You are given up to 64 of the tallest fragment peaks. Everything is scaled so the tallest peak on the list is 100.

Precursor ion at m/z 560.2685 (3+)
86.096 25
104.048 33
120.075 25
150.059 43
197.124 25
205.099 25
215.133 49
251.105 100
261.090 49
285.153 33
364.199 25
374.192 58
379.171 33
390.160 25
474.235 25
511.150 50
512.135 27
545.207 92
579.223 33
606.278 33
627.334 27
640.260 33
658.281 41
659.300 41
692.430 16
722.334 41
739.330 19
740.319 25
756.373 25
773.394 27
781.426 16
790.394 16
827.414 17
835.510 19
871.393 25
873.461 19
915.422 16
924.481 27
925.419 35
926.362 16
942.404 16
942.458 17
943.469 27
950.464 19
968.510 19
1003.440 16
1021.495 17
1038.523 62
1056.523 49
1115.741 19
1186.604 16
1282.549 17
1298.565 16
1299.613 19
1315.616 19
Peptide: NNSNDIVNAIMELTM, fairly high
Intensity explained: 25%
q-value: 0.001
Taxon: Homo sapiens
Neutral mass: 1677.784 Da
Annotation: 150.059 y1; 251.105 y2; 1021.495 y9; 658.281 b6; 871.393 b8; 1315.616 b12; 790.394 y7-H2O; 640.260 b6-H2O; 739.330 b7-H2O; 740.319 b7-NH3; 925.419 b9-NH3; 1298.565 b12-NH3; 86.096 L/I immonium

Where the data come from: Sample from Homo sapiens. Sample details: strain: 414C2 induced pluripotent stem cell line; material: cells. Proteins were subjected to digestion with trypsin. The experiment used TripleTOF 5600 as its mass spectrometer.